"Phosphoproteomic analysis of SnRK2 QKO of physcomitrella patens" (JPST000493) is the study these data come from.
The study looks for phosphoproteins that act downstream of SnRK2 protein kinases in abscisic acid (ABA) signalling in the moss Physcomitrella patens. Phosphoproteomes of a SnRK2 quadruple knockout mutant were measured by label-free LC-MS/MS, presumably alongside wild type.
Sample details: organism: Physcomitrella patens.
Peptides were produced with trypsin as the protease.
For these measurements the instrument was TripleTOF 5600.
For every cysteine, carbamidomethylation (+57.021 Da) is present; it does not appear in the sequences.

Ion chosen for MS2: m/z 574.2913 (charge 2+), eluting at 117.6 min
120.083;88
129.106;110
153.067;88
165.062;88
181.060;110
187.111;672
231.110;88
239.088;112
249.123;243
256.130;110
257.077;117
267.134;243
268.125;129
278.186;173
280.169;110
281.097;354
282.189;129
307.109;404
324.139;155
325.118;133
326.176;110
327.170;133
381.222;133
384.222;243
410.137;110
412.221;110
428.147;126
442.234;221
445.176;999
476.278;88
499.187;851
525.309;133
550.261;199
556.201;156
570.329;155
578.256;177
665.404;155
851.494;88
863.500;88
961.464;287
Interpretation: T(+79.97)PSLVKPSAPA
Match probability: 0.50
Also possible: TPS(+79.97)LVKPSAPA (prob. 0.40)
Positional isomers that this scan does not fully resolve.
Neutral mass: 1146.568 Da
Ion assignments, taking the likeliest candidate:
187.111,y2 +PA
442.234,y5 +PSA
570.329,y6 +K
578.256,b5
961.464,b9
327.170,y4-H2O
851.494,y9-H2O
268.125,b3-H3PO4
381.222,b4-H3PO4
863.500,b9-H3PO4
525.309,parent-H3PO4^2+
256.130,int PSA